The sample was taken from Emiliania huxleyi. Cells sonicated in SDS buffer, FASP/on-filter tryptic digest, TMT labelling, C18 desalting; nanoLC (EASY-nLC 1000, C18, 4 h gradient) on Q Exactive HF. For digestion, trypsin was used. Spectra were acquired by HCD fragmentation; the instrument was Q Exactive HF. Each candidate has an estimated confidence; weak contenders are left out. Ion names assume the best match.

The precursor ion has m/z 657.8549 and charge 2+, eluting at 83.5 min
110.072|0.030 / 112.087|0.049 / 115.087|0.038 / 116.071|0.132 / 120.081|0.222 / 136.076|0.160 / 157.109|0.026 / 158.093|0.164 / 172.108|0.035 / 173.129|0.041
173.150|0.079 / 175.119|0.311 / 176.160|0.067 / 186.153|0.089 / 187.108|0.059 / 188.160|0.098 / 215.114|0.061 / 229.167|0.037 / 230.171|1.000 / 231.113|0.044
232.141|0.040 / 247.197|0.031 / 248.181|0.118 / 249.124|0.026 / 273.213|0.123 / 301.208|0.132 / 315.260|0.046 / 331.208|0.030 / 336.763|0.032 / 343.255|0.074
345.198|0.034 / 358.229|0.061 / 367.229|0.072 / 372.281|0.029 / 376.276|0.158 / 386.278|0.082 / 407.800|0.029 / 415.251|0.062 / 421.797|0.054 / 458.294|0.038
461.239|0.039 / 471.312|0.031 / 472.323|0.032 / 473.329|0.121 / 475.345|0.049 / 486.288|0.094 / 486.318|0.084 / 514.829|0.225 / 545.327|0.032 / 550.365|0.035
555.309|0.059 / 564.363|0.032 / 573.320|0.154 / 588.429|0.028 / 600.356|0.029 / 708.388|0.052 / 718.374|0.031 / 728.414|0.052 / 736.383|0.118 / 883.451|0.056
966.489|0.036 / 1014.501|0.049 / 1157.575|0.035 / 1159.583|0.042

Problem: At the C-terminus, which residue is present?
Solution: Arginine, symbol R.

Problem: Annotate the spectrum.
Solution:
y1 +R: 175.12
y2 +G: 232.14
y3 +V: 331.21
y10: 1014.50
b1 +[TMT6plex]-A: 301.21
b2 +G: 358.23
b3 +G: 415.25
b4 +A: 486.29
b5 +S: 573.32
b6 +Y: 736.38
b7 +F: 883.45
y1-18: 157.11
y1-17: 158.09
y2-17: 215.11
b5-18: 555.31
b6-18: 718.37
b8-18: 966.49
a1: 273.21
a4: 458.29
a5: 545.33
a6: 708.39
imm. R-17: 112.09
imm. F: 120.08
imm. Y: 136.08
tag ion: 230.17

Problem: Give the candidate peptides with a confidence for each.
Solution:
#1 [TMT6plex]-AGGASYFTVGR - 0.99

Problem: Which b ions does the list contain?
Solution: b1, b2, b3, b4, b5, b6 and b7.

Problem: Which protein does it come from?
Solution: Inorganic pyrophosphatase (EMIHUDRAFT_467682, R1DFS5), residues 678 to 688 (other genes whose proteins hold it: 2).